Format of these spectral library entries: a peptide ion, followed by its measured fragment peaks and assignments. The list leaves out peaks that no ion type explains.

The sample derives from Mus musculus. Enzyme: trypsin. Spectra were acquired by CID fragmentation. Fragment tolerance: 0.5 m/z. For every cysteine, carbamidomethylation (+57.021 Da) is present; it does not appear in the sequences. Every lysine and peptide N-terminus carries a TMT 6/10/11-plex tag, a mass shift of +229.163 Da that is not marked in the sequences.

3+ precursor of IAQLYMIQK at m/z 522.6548
	252.76 108 <y2++>
	309.28 180 <y3++>
	374.94 141 <y4++>
	376.13 468 <y1>
	377.14 96 <y1 isotope>
	409.68 169 <b5++>
	456.19 38 <y5++>
	475.36 676 <b6++>
	504.20 721 <y2>
	505.22 269 <y2 isotope>
	516.76 254 <parent-H2O+++>
	532.00 999 <b7++>
	595.99 115 <b8++>
	617.10 112 <y3>
	618.25 40 <y3 isotope>
	655.10 48 <b4>
	748.27 46 <y4>
	818.23 140 <b5>
	949.20 247 <b6>
	950.16 169 <b6 isotope>
	1062.34 57 <b7>
Reliability: 0.99

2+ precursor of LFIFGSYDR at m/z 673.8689
	343.20 268 <b1>
	490.21 427 <b2>
	597.04 227 <y5>
	603.41 476 <b3>
	664.80 858 <parent-H2O++>
	744.07 379 <y6>
	750.27 351 <b4>
	857.17 304 <y7>
	1004.24 823 <y8>
	1172.44 999 <b8>
Reliability: 0.99